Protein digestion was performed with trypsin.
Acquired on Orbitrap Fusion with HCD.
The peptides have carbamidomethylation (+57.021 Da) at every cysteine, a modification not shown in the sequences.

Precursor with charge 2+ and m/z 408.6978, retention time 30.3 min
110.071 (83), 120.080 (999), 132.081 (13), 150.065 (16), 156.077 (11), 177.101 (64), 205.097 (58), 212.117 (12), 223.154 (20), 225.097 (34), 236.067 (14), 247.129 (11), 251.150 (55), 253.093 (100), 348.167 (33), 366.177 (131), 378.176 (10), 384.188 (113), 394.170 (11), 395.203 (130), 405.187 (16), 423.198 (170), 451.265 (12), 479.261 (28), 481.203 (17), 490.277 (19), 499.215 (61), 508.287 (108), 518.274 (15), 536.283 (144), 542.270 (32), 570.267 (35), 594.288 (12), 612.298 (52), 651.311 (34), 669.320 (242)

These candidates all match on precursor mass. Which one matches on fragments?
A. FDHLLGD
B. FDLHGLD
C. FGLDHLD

FGLDHLD, listed as C. Number of matched b and y ions: 1 for A, 3 for B and 7 for C.

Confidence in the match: 99%
Fragment matches: 247.129: y(2) | 384.188: y(3) | 499.215: y(4) | 612.298: y(5) | 669.320: y(6) | 205.097: b(2) | 570.267: b(5) | 366.177: y(3)-H2O | 481.203: y(4)-H2O | 594.288: y(5)-H2O | 651.311: y(6)-H2O | 177.101: a(2) | 542.270: a(5) | 223.154: internal HL-CO | 225.097: internal DH-CO | 251.150: internal HL | 253.093: internal DH | 423.198: internal GLDH | 479.261: internal LDHL | 110.071: immonium H | 120.080: immonium F